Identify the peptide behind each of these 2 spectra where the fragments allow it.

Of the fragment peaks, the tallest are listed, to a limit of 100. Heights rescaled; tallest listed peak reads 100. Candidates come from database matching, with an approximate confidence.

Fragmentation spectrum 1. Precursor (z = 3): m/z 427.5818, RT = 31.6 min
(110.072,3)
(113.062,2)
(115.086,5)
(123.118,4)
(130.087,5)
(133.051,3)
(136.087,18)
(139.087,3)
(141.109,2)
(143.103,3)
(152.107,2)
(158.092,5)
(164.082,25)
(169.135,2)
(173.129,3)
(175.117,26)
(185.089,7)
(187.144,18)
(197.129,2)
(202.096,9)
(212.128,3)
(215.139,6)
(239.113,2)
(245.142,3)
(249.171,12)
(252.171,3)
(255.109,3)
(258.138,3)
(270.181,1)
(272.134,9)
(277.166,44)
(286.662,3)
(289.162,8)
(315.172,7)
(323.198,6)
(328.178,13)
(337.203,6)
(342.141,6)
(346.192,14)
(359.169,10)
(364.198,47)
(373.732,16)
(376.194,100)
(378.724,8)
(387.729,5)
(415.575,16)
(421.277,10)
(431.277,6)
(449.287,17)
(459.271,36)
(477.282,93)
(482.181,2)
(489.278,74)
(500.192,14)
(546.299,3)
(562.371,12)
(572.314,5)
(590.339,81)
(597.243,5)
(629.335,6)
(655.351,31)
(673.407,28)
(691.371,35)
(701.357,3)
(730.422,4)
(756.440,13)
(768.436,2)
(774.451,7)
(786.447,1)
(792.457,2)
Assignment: (+26)-HLSLLTTLSNR
Match confidence: strong
PTMs: an acetaldehyde adduct on the N-terminus
From protein: Vitamin D-binding protein (GC, P02774)
What each peak is: 110.072: H immonium, 136.087: a1, 139.087: b2^2, 158.092: y1-NH3, 164.082: b1, 175.117: y1, 187.144: int LT-CO, 197.129: int LT-H2O, 215.139: int LT, 245.142: y4^2, 249.171: a2, 272.134: y2-NH3, 277.166: b2, 286.662: y5-H2O^2, 289.162: y2, 337.203: b6-H2O^2, 346.192: y6^2, 359.169: y3-NH3, 364.198: b3, 376.194: y3, 387.729: b7-H2O^2, 449.287: a4, 459.271: y8^2, 477.282: b4, 489.278: y4, 572.314: y5-H2O, 673.407: b6-H2O, 691.371: y6, 774.451: b7-H2O, 786.447: y7-H2O, 792.457: b7

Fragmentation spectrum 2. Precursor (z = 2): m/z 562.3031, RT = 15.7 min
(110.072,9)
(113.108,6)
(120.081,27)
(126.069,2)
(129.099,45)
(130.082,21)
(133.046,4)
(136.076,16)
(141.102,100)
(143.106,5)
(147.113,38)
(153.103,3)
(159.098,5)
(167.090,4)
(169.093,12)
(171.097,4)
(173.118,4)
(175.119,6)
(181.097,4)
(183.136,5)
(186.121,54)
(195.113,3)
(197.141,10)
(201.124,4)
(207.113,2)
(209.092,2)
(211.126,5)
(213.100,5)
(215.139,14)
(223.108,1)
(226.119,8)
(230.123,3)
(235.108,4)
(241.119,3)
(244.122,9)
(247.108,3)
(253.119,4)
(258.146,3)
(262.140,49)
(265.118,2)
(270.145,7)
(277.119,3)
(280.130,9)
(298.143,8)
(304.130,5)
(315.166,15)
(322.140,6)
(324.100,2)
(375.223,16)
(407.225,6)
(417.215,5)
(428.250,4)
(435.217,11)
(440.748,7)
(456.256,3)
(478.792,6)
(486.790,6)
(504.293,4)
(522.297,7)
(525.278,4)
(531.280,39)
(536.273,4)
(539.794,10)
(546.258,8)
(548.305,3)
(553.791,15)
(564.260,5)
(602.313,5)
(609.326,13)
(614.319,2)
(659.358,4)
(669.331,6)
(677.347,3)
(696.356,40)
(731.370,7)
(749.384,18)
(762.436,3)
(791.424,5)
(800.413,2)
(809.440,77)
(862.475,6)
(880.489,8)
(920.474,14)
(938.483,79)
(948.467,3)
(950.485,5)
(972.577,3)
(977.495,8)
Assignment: K(cam)ELSSFIDK
Match confidence: moderate
Other candidates: (cam)-KELSSFIDK (very weak)
Positional isomers that this scan does not fully resolve.
From protein: Vitamin D-binding protein (GC, P02774)
What each peak is (top candidate): 120.081: F immonium, 147.113: y1, 201.124: int LS, 207.113: int SF-CO, 235.108: int SF, 258.146: b4^2, 262.140: y2, 298.143: b2-NH3, 304.130: int SSF-H2O, 315.166: b2, 322.140: int SSF, 375.223: y3, 428.250: b3, 522.297: y4, 553.791: prec-NH3^2, 602.313: b5, 609.326: y5, 696.356: y6, 731.370: b6-H2O, 749.384: b6, 791.424: y7-H2O, 809.440: y7, 862.475: b7, 920.474: y8-H2O, 938.483: y8, 977.495: b8

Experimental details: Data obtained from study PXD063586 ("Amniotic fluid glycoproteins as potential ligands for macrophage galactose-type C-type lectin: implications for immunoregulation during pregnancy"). The sample comes from Homo sapiens. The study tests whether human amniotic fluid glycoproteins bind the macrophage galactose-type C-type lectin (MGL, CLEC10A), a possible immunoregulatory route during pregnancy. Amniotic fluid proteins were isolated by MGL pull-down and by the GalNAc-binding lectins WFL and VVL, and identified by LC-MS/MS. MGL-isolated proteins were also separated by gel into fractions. Recorded for this sample: material: amniotic fluid. Protease used: trypsin. Instrument used: Orbitrap Exploris 480.